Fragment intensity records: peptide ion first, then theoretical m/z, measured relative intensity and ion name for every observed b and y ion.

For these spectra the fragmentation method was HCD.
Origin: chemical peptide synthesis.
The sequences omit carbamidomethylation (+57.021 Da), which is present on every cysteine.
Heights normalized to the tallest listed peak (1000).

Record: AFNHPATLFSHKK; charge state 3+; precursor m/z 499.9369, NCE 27
147.113 | 65 <y_1>
219.113 | 254 <b_2>
275.208 | 63 <y_2>
323.687 | 191 <y_5 2+>
333.156 | 38 <b_3>
370.180 | 53 <b_7 2+>
380.229 | 125 <y_6 2+>
412.267 | 68 <y_3>
470.215 | 159 <b_4>
499.299 | 438 <y_4>
514.798 | 470 <y_9 2+>
583.327 | 429 <y_10 2+>
638.305 | 63 <b_6>
640.349 | 1000 <y_11 2+>
646.367 | 762 <y_5>
676.349 | 134 <b_12 2+>
713.883 | 399 <y_12 2+>
739.352 | 403 <b_7>
759.451 | 235 <y_6>
852.436 | 263 <b_8>
860.499 | 68 <y_7>
1028.589 | 350 <y_9>

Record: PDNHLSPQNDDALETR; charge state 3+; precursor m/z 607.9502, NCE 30
175.119 | 337 <y_1>
213.087 | 142 <b_2>
276.167 | 321 <y_2>
327.130 | 99 <b_3>
332.656 | 164 <b_6 2+>
381.182 | 282 <b_7 2+>
405.209 | 670 <y_3>
445.212 | 379 <b_8 2+>
464.189 | 345 <b_4>
502.233 | 111 <b_9 2+>
518.293 | 697 <y_4>
559.747 | 154 <b_10 2+>
577.273 | 504 <b_5>
579.773 | 764 <y_10 2+>
589.330 | 818 <y_5>
617.260 | 232 <b_11 2+>
623.289 | 187 <y_11 2+>
664.305 | 1000 <b_6>
704.357 | 698 <y_6>
761.358 | 206 <b_7>
819.384 | 586 <y_7>
889.416 | 177 <b_8>
933.427 | 971 <y_8>

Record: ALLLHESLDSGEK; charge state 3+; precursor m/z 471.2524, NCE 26
147.113 | 59 <y_1>
185.128 | 303 <b_2>
274.681 | 13 <b_5 2+>
298.213 | 25 <b_3>
333.177 | 18 <y_3>
339.203 | 18 <b_6 2+>
382.719 | 11 <b_7 2+>
420.209 | 132 <y_4>
496.774 | 28 <b_9 2+>
501.230 | 430 <y_9 2+>
535.236 | 63 <y_5>
557.772 | 259 <y_10 2+>
614.314 | 1000 <y_11 2+>
648.320 | 34 <y_6>
735.352 | 65 <y_7>
764.430 | 14 <b_7>
864.395 | 92 <y_8>
1001.453 | 50 <y_9>

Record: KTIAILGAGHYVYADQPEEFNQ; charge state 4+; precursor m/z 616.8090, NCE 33
147.076 | 1000 <y_1>
230.150 | 57 <b_2>
261.119 | 133 <y_2>
343.234 | 45 <b_3>
408.188 | 33 <y_3>
414.271 | 94 <b_4>
481.793 | 220 <b_10 2+>
527.355 | 252 <b_5>
563.324 | 470 <b_11 2+>
600.321 | 29 <b_17 3+>
612.859 | 702 <b_12 2+>
640.439 | 97 <b_6>
694.390 | 355 <b_13 2+>
729.909 | 229 <b_14 2+>
735.372 | 151 <b_20 3+>
763.326 | 245 <y_6>
787.422 | 320 <b_15 2+>
851.452 | 210 <b_16 2+>
962.578 | 29 <b_10>
1125.641 | 30 <b_11>
1224.710 | 31 <b_12>

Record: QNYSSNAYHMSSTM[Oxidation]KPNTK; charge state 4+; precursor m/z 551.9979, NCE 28
147.113 | 213 <y_1>
243.109 | 120 <b_2>
248.160 | 50 <y_2>
367.697 | 53 <y_6 2+>
418.221 | 40 <y_7 2+>
426.537 | 76 <y_11 3+>
459.256 | 296 <y_4>
480.892 | 62 <y_12 3+>
504.571 | 148 <y_13 3+>
505.253 | 69 <y_9 2+>
542.585 | 153 <y_14 3+>
570.773 | 251 <y_10 2+>
571.596 | 885 <y_15 3+>
587.351 | 71 <y_5>
600.607 | 1000 <y_16 3+>
639.302 | 504 <y_11 2+>
654.961 | 414 <y_17 3+>
720.834 | 244 <y_12 2+>
756.353 | 235 <y_13 2+>
813.374 | 188 <y_14 2+>
856.890 | 164 <y_15 2+>
900.406 | 313 <y_16 2+>

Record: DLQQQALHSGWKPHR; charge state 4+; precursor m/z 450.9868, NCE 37
175.119 | 634 <y_1>
205.119 | 151 <y_3 2+>
229.118 | 130 <b_2>
269.166 | 33 <y_4 2+>
312.178 | 117 <y_2>
335.511 | 39 <y_8 3+>
357.177 | 27 <b_3>
373.205 | 20 <y_9 3+>
390.717 | 21 <y_6 2+>
409.231 | 1000 <y_3>
434.233 | 172 <y_7 2+>
502.762 | 223 <y_8 2+>
537.326 | 154 <y_4>
559.304 | 66 <y_9 2+>
594.823 | 99 <y_10 2+>
658.852 | 21 <y_11 2+>
723.405 | 66 <y_5>
780.426 | 166 <y_6>
867.458 | 282 <y_7>
1004.517 | 47 <y_8>

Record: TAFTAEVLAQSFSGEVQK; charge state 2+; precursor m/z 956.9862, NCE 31
147.113 | 206 <y_1>
173.092 | 289 <b_2>
275.171 | 166 <y_2>
320.160 | 225 <b_3>
374.240 | 345 <y_3>
421.208 | 153 <b_4>
560.304 | 195 <y_5>
621.288 | 194 <b_6>
647.336 | 338 <y_6>
720.356 | 222 <b_7>
794.404 | 217 <y_7>
881.436 | 585 <y_8>
1009.495 | 309 <y_9>
1080.532 | 1000 <y_10>
1193.616 | 771 <y_11>
1292.684 | 488 <y_12>
1421.727 | 424 <y_13>
1492.764 | 180 <y_14>
1593.812 | 109 <y_15>

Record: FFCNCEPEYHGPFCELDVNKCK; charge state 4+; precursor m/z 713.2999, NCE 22
147.113 | 17 <y_1>
295.144 | 331 <b_2>
307.143 | 14 <y_2>
324.679 | 36 <y_5 2+>
382.192 | 12 <y_6 2+>
435.238 | 8 <y_3>
438.734 | 51 <y_7 2+>
455.175 | 147 <b_3>
535.250 | 37 <y_13 3+>
549.281 | 23 <y_4>
569.218 | 43 <b_4>
583.271 | 9 <y_9 2+>
589.604 | 63 <y_14 3+>
648.350 | 32 <y_5>
664.970 | 272 <y_16 3+>
692.758 | 15 <b_10 2+>
705.331 | 48 <y_11 2+>
729.248 | 22 <b_5>
733.842 | 83 <y_12 2+>
761.327 | 141 <y_18 3+>
763.377 | 63 <y_6>
799.342 | 301 <y_19 3+>
802.371 | 51 <y_13 2+>
843.329 | 10 <b_13 2+>
852.685 | 1000 <y_20 3+>
858.291 | 33 <b_6>
876.461 | 18 <y_7>
883.903 | 25 <y_14 2+>
901.708 | 84 <y_21 3+>
902.029 | 118 <b_21 3+>
948.424 | 9 <y_15 2+>
987.866 | 24 <b_15 2+>
996.951 | 118 <y_16 2+>
1061.472 | 24 <y_17 2+>
1084.386 | 19 <b_8>
1141.487 | 23 <y_18 2+>

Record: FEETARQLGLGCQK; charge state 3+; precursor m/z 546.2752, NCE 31
147.113 | 163 <y_1>
275.171 | 31 <y_2>
277.118 | 294 <b_2>
406.161 | 26 <b_3>
431.706 | 33 <b_7 2+>
435.202 | 42 <y_3>
492.223 | 125 <y_4>
516.759 | 33 <b_9 2+>
530.290 | 44 <y_9 2+>
565.809 | 86 <y_10 2+>
605.308 | 80 <y_5>
616.332 | 291 <y_11 2+>
662.329 | 167 <y_6>
680.854 | 1000 <y_12 2+>
734.347 | 25 <b_6>
745.375 | 368 <y_13 2+>
775.413 | 31 <y_7>
862.405 | 40 <b_7>
1032.511 | 23 <b_9>

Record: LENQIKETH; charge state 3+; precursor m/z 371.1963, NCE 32
129.066 | 13 <y_2 2+>
156.077 | 1000 <y_1>
243.134 | 22 <b_2>
257.124 | 158 <y_2>
386.167 | 110 <y_3>
435.227 | 70 <y_7 2+>
485.235 | 12 <b_4>
499.749 | 64 <y_8 2+>
514.262 | 178 <y_4>
627.346 | 100 <y_5>
755.405 | 25 <y_6>
869.448 | 18 <y_7>

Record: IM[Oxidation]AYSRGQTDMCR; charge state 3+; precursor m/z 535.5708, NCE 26
175.119 | 6 <y_1>
261.127 | 109 <b_2>
332.164 | 30 <b_3>
462.224 | 4 <b_8 2+>
466.190 | 29 <y_3>
495.227 | 9 <b_4>
512.227 | 5 <y_8 2+>
512.748 | 3 <b_9 2+>
555.743 | 46 <y_9 2+>
570.261 | 4 <b_10 2+>
581.217 | 10 <y_4>
637.274 | 154 <y_10 2+>
672.793 | 1000 <y_11 2+>
682.265 | 12 <y_5>
746.310 | 384 <y_12 2+>
867.345 | 5 <y_7>